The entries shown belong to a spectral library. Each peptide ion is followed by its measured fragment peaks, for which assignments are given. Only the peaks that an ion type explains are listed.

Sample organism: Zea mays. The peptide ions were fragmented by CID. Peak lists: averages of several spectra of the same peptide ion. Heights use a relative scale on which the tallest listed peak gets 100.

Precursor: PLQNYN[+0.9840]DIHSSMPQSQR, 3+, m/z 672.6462
339.200:24.6 = b3
390.196:20.4 = y3
436.209:11.1 = b4-NH3
529.236:15.5 = y9 2+
576.768:20.3 = y10-H2O 2+
577.276:21.2 = y10-NH3 2+
585.778:37.7 = y10 2+
592.268:20.8 = b10 2+
615.312:100.0 = y5
616.303:18.4 = b5
626.776:18.5 = b11-H2O 2+
635.778:27.1 = b11 2+
640.287:10.7 = y16 3+
666.632:31.7 = prec-H2O 3+
691.797:19.3 = y12-H2O 2+
700.809:16.5 = y12 2+
701.297:20.6 = b12 2+
746.355:61.3 = y6
782.338:13.3 = y13 2+
829.325:9.4 = b7-NH3
833.383:51.8 = y7
839.355:40.2 = y14 2+
846.355:71.3 = b7
894.386:14.9 = y15-H2O 2+
894.872:50.8 = y15-NH3 2+
903.386:84.9 = y15 2+
920.411:87.3 = y8
959.428:14.0 = b8
959.928:23.2 = y16 2+
960.425:36.9 = y16 2+ 13C
1057.478:7.3 = y9
1096.494:9.9 = b9
Estimated confidence: secure

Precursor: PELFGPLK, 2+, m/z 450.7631
199.103:3.6 = a2
318.177:4.9 = internal-LFG
340.178:14.8 = b3
357.242:15.7 = y3
414.263:40.8 = y4
516.276:5.3 = a5
526.255:1.9 = b5-H2O
544.268:26.9 = b5
561.329:31.7 = y5
641.312:5.0 = b6
674.414:64.3 = y6
785.448:10.3 = y7-H2O
786.441:7.0 = y7-H2O 13C
803.451:100.0 = y7
Estimated confidence: secure

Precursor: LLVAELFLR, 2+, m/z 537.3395
199.178:5.4 = a2
227.171:6.0 = b2
300.150:3.0 = internal-VAE
314.166:3.0 = internal-AEL
326.238:2.9 = b3
418.240:4.1 = y3-NH3
435.266:7.1 = y3
461.232:2.2 = internal-AELF
548.348:16.8 = y4
659.378:3.0 = y5-H2O
660.373:2.3 = y5-H2O 13C
677.388:32.7 = y5
730.414:2.6 = y6-H2O
731.405:2.0 = y6-H2O 13C
748.423:91.8 = y6
829.478:1.7 = y7-H2O
830.471:2.2 = y7-NH3
847.491:100.0 = y7
960.573:18.3 = y8
Estimated confidence: secure